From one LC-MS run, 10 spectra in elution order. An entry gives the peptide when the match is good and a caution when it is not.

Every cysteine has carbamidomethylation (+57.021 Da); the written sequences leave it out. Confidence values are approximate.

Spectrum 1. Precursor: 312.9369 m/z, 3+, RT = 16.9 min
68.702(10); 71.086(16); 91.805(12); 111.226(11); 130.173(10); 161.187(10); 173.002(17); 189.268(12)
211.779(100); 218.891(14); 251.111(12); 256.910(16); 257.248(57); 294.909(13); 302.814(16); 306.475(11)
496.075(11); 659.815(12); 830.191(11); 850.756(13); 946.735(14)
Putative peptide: unidentified

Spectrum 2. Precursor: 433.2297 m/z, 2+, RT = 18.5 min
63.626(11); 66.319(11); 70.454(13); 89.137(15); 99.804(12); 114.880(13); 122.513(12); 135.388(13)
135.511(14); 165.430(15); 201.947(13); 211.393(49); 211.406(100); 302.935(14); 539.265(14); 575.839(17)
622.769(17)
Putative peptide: AAIASNYR
Certainty: uncertain
Explained peaks: 539.265 -> y(4)

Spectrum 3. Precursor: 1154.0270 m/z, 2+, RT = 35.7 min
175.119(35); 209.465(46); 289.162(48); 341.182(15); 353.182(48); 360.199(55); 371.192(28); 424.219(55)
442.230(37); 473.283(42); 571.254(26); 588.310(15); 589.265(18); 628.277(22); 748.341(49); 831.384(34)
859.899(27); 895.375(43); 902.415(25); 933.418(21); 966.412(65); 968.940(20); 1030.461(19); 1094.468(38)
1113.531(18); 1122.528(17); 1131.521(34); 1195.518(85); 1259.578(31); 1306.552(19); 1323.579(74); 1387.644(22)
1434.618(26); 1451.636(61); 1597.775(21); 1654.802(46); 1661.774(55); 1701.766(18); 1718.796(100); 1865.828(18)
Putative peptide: EIQAM[+15.9949]GPLQQTQAM[+15.9949]CDLANR
Certainty: secure
Chemical formula: C92H155N29O34S3
Precursor error: -2.6 ppm
Explained peaks: 1718.796 -> y(15), 1195.518 -> y(10), 1323.579 -> y(11), 966.412 -> y(8), 1451.636 -> y(12), 360.199 -> y(3), 1661.774 -> y(14), 424.219 -> b(4)-H2O, 748.341 -> y(6), 353.182 -> b(3)-H2O, 289.162 -> y(2), 1654.802 -> y(15)-CH4SO, 895.375 -> y(7), 473.283 -> y(4), 1094.468 -> y(9), 442.230 -> b(4), 175.119 -> y(1), 1131.521 -> y(10)-CH4SO, 831.384 -> y(14)++, 1259.578 -> y(11)-CH4SO, 371.192 -> b(3), 859.899 -> y(15)++, 571.254 -> b(5)-H2O, 1434.618 -> y(12)-NH3, 902.415 -> y(8)-CH4SO, 1387.644 -> y(12)-CH4SO, 628.277 -> b(6)-H2O, 1597.775 -> y(14)-CH4SO, 933.418 -> y(16)++, 968.940 -> y(17)++, 1306.552 -> y(11)-NH3, 1865.828 -> y(16), 589.265 -> b(5), 588.310 -> y(5)

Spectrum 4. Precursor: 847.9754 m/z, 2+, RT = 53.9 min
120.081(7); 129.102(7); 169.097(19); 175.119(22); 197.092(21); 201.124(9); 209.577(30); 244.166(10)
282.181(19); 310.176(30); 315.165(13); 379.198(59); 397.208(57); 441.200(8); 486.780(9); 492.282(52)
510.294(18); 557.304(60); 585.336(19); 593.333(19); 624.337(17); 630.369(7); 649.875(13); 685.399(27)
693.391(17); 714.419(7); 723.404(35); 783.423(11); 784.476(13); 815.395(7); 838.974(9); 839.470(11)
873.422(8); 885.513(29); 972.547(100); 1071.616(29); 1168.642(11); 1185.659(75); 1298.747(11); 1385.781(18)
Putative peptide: QIANGGVLDLPAITANK
Certainty: uncertain
Other possibilities: KMRGEKPFVFTNLK, outside chance
More than one sequence is compatible with the scan.
Explained peaks for the leading candidate: 315.165 -> y(3)-NH3, 839.470 -> prec-NH3++, 838.974 -> prec-H2O++, 714.419 -> y(7), 129.102 -> y(1)-H2O

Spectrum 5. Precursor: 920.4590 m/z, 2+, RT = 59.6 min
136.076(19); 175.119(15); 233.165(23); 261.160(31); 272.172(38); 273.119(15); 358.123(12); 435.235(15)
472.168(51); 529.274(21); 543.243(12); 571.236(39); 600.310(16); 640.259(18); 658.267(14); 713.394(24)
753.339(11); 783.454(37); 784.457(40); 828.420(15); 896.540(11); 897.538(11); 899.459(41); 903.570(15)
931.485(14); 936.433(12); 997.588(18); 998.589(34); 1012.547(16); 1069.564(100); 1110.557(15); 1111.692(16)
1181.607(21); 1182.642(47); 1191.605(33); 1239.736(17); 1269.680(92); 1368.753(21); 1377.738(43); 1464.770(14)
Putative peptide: no reliable match

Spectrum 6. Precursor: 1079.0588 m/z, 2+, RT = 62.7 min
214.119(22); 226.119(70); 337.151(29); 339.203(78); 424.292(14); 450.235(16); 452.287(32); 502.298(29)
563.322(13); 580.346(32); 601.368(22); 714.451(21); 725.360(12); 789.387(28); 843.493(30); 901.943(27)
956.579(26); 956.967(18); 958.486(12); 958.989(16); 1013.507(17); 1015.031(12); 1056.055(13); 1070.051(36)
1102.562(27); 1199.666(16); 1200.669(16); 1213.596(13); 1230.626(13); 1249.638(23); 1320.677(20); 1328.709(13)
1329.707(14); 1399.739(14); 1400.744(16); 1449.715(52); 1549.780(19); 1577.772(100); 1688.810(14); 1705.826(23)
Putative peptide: unassigned

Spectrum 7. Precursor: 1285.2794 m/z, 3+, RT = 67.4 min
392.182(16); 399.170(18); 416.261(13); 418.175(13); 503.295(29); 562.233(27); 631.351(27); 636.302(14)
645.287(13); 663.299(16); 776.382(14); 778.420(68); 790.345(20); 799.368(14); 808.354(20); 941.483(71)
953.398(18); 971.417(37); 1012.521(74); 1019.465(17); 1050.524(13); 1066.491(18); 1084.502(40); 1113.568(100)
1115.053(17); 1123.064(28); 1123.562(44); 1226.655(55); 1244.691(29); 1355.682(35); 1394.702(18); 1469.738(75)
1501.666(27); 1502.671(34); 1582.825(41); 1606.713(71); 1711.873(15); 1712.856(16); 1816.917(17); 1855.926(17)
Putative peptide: no confident match

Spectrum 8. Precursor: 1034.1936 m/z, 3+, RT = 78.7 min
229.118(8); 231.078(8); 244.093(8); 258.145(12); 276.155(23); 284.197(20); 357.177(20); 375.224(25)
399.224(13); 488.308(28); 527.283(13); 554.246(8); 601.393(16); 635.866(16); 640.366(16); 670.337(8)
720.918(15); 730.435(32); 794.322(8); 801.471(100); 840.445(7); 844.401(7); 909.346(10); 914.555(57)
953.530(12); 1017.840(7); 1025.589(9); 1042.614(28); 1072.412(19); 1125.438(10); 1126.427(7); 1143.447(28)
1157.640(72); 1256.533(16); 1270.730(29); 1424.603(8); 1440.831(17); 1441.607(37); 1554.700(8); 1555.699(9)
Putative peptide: unidentified

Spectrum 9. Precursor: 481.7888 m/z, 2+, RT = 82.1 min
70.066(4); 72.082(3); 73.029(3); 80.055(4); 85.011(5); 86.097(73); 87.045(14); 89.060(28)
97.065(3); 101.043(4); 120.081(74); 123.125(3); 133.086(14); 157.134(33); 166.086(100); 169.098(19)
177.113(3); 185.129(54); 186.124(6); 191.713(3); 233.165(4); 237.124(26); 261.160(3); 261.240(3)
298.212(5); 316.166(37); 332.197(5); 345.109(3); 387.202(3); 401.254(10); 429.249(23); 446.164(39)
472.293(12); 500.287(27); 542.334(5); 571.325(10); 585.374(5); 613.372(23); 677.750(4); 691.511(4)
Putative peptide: no reliable match

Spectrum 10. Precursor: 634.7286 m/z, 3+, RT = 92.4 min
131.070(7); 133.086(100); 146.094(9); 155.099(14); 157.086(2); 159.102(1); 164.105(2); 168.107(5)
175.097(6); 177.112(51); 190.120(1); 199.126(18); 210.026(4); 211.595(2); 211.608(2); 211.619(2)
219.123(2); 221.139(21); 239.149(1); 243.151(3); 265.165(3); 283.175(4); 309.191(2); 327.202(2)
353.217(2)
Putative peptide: unassigned

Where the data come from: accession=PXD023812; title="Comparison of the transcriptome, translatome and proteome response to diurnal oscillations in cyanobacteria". The sample is from Synechocystis sp. PCC 6803 substr. GT-I. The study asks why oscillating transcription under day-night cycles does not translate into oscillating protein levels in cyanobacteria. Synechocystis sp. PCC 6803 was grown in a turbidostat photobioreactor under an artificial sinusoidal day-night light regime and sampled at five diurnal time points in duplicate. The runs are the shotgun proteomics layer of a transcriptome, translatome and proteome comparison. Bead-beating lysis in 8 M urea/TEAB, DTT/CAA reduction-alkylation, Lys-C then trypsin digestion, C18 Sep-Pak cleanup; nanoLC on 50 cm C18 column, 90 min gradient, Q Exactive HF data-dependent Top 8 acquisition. Sample conditions: strain: PCC 6803 substrain GT-I; material: cells; medium: BG-11; setting: turbidostat photobioreactor, artificial day-night light regime, 7% CO2. Enzyme: trypsin. Acquired on Q Exactive HF with HCD.